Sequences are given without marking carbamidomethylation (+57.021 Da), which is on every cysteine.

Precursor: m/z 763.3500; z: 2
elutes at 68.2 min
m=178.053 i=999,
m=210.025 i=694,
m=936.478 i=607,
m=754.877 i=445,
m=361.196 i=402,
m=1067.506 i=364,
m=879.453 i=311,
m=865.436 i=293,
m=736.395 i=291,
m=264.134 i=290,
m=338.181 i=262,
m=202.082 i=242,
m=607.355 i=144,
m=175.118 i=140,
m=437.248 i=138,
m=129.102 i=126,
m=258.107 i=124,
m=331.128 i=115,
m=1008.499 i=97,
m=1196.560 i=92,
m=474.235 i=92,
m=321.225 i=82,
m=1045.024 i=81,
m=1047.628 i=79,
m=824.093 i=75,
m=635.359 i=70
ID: SNEQMAEEAVVYR
How sure: 0.99
Formula: C63H100N18O24S
Precursor mass error: -1.6 ppm
Bond coverage: 10 of 12
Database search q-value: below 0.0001
Protein: Nitrilase and fragile histidine triad fusion protein NitFhit (nft-1, O76463)
Neutral mass: 1524.685 Da
Peak identities: {"175.118": "y1 +R", "338.181": "y2 +Y", "437.248": "y3 +V", "607.355": "y5 +AV", "736.395": "y6 +E", "865.436": "y7 +E", "936.478": "y8 +A", "1067.506": "y9 +M", "202.082": "b2 +SN", "331.128": "b3 +E"}

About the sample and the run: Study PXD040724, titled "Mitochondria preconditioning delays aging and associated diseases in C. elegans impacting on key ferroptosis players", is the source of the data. Species sampled: Caenorhabditis elegans. The study asks whether mild iron depletion, through frataxin silencing or the iron chelator bipyridine, protects C. elegans against hypoxia-, age- and proteotoxicity-induced neuromuscular decline, possibly by counteracting ferroptosis. Proteomics of worm lysates was used to examine the mechanism. Sample details: material: whole worms; extract: tryptic digest of worm lysate. Proteins were digested with trypsin. Mass spectrometer used: Q Exactive.